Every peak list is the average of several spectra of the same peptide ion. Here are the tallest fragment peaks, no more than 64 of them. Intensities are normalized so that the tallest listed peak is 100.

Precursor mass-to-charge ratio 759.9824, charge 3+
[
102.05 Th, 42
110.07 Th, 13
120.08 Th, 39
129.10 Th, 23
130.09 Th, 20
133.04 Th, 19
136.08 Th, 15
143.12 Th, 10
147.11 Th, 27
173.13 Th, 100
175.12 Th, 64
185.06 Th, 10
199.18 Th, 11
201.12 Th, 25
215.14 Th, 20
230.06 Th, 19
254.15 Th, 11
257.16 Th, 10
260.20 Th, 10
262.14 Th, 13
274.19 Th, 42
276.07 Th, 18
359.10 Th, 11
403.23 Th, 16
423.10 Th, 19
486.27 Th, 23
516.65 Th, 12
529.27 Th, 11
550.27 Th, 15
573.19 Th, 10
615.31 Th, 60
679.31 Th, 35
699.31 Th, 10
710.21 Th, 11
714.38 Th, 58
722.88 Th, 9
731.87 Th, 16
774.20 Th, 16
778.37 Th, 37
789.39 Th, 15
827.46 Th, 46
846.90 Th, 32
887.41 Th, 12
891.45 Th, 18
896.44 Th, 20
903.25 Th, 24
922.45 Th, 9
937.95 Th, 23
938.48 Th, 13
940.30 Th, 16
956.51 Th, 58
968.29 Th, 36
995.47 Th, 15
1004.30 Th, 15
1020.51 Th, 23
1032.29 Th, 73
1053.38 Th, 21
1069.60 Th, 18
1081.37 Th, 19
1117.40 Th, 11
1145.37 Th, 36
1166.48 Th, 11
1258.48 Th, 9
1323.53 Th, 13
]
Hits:
* C[+57.0215]DMVDDEELLELVEM[+15.9949]EVR and a potassium ion in place of a proton (+37.956 Da), position not fixed by the fragments, near certain, 99%
Peak assignments:
[
102.05 Th, 42 (E immonium)
110.07 Th, 13 (unknown)
120.08 Th, 39 (unknown)
129.10 Th, 23 (unknown)
130.09 Th, 20 (unknown)
133.04 Th, 19 (a1)
136.08 Th, 15 (unknown)
143.12 Th, 10 (unknown)
147.11 Th, 27 (unknown)
173.13 Th, 100 (unknown)
175.12 Th, 64 (y1)
185.06 Th, 10 (unknown)
199.18 Th, 11 (unknown)
201.12 Th, 25 (unknown)
215.14 Th, 20 (unknown)
230.06 Th, 19 (unknown)
254.15 Th, 11 (unknown)
257.16 Th, 10 (y2-NH3)
260.20 Th, 10 (unknown)
262.14 Th, 13 (unknown)
274.19 Th, 42 (y2)
276.07 Th, 18 (b2)
359.10 Th, 11 (unknown)
403.23 Th, 16 (y3)
423.10 Th, 19 (unknown)
486.27 Th, 23 (y4-CH4SO)
516.65 Th, 12 (unknown)
529.27 Th, 11 (unknown)
550.27 Th, 15 (y4)
573.19 Th, 10 (unknown)
615.31 Th, 60 (y10-NH3²⁺)
679.31 Th, 35 (y5)
699.31 Th, 10 (unknown)
710.21 Th, 11 (unknown)
714.38 Th, 58 (y6-CH4SO)
722.88 Th, 9 (unknown)
731.87 Th, 16 (unknown)
774.20 Th, 16 (b6)
778.37 Th, 37 (y6)
789.39 Th, 15 (unknown)
827.46 Th, 46 (y7-CH4SO)
846.90 Th, 32 (unknown)
887.41 Th, 12 (unknown)
891.45 Th, 18 (y7)
896.44 Th, 20 (unknown)
903.25 Th, 24 (b7)
922.45 Th, 9 (unknown)
937.95 Th, 23 (unknown)
938.48 Th, 13 (unknown)
940.30 Th, 16 (unknown)
956.51 Th, 58 (y8-CH4SO)
968.29 Th, 36 (unknown)
995.47 Th, 15 (unknown)
1004.30 Th, 15 (unknown)
1020.51 Th, 23 (y8)
1032.29 Th, 73 (b8)
1053.38 Th, 21 (unknown)
1069.60 Th, 18 (y9-CH4SO)
1081.37 Th, 19 (unknown)
1117.40 Th, 11 (unknown)
1145.37 Th, 36 (b9)
1166.48 Th, 11 (unknown)
1258.48 Th, 9 (b10)
1323.53 Th, 13 (unknown)
]

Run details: The sample was sourced from Escherichia coli. Fragmentation was carried out by HCD.